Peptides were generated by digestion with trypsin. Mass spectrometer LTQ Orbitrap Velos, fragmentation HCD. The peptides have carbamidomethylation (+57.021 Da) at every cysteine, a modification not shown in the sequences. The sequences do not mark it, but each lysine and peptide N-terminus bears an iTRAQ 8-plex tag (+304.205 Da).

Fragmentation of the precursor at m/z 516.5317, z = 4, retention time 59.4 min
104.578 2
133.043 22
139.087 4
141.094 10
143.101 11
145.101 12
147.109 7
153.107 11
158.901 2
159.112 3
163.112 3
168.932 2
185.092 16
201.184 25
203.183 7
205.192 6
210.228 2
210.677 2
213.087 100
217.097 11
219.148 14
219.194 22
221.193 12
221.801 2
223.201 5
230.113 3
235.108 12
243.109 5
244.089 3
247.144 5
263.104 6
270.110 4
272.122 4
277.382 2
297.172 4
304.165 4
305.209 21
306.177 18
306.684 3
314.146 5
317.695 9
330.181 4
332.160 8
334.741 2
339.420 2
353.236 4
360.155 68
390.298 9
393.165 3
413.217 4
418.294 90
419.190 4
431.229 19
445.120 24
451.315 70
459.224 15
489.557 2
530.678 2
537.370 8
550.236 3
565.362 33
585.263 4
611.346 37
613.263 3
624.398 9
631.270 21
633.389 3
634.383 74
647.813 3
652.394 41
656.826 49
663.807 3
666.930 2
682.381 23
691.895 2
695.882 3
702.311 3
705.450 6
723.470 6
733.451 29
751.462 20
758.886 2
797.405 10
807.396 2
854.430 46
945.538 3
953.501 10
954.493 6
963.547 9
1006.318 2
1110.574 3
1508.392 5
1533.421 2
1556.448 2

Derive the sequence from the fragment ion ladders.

The precursor at m/z 516.5317, charge 4+, has a neutral mass of 2062.098 Da.

y series, read from the C-terminus, beginning at water plus a proton (19.018):
y1 451.315: +432.297 = K(+304.21)
y2 611.346: +160.031 = C(+57.02)
y3 682.381: +71.035 = A
y4 797.405: +115.024 = D
y5 854.430: +57.025 = G
y6 953.501: +99.071 = V
Between the last y ion and the whole peptide (MH+): 1109.60 = a gap that this step does not resolve

b ions read from the N-terminal end; the starting point is a proton (1.007):
b1 418.294: +417.287 = L/I with the terminal +304.21
b2 565.362: +147.068 = F
b3 652.394: +87.032 = S
b4 751.462: +99.068 = V
b6 963.547: +212.085 = a gap that may be D + P (this step gives no order)

Between the cleavages of b 963.547 and y 953.501, by the precursor mass: 147.06 = F

Sequence with mass gaps: LFSV<gap 212.085>FVGDACK. Read L as L or I.

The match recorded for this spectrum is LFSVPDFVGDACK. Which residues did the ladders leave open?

PD weighs 212.080, for the gap of 212.085.
The whole peptide comes to 2062.102 Da, against 2062.098 measured.

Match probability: 0.99
Fragment matches: 133.043 = imm C(cam); 185.092 = internal-PD-CO; 213.087 = internal-PD; 217.097 = internal-FS-H2O; 219.148 = internal-FV-CO; 235.108 = internal-FS; 244.089 = internal-GDA; 247.144 = internal-FV; 263.104 = internal-DF; 272.122 = internal-VGD; 304.165 = internal-FVG; 305.209 = tag ion; 306.177 = y2++; 360.155 = internal-PDF; 390.298 = a1; 418.294 = b1; 419.190 = internal-DFVG; 431.229 = internal-FSVP; 451.315 = y1; 459.224 = internal-VPDF; 537.370 = a2; 565.362 = b2; 611.346 = y2; 624.398 = a3; 631.270 = internal-PDFVGD; 634.383 = b3-H2O; 647.813 = y9-H2O++; 652.394 = b3; 656.826 = y9++; 682.381 = y3; 723.470 = a4; 733.451 = b4-H2O; 751.462 = b4; 797.405 = y4; 854.430 = y5; 945.538 = b6-H2O; 953.501 = y6; 954.493 = y6 13C; 963.547 = b6